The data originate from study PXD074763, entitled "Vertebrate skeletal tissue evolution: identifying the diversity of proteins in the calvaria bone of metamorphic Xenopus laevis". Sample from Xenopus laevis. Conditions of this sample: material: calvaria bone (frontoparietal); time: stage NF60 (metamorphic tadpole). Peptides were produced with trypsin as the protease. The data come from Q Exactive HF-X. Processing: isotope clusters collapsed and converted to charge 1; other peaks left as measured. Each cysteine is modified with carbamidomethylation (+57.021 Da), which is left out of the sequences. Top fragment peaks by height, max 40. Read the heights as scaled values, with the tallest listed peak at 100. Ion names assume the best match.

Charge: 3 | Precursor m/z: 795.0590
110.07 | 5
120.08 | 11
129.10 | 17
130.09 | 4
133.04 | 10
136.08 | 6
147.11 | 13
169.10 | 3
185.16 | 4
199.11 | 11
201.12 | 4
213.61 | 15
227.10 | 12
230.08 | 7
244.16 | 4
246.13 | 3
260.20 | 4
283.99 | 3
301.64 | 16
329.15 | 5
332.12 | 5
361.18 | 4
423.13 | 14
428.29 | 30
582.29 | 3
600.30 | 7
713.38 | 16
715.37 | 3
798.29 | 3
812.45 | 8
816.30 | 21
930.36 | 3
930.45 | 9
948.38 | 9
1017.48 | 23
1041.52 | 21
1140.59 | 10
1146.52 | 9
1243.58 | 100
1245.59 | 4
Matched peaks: 147.11 -> y1 +K; 260.20 -> y2 +L; 428.29 -> y4 +PA; 930.45 -> y9; 1017.48 -> y10 +S; 1146.52 -> y11 +E; 1243.58 -> y12 +P; 600.30 -> b5; 713.38 -> b6 +I; 812.45 -> b7 +V; 1041.52 -> b9 +DN; 1140.59 -> b10 +V; 129.10 -> y1-H2O; 130.09 -> y1-NH3; 227.10 -> b2-NH3; 582.29 -> b5-H2O; 169.10 -> internal PA; 230.08 -> internal DN; 329.15 -> internal VDN
Peptide call: DKQEVIVDNVPESGTNDDPALK
Chance of being right: 0.99
Modifications: none | Molecular formula: C100H163N27O40 | Theoretical neutral mass: 2382.1551 Da | Mass error: +0.0 ppm | Measured neutral mass: 2382.155 Da | Order not fixed by the main ion series: D1-V5, D8-N9, G14-D18, P19-A20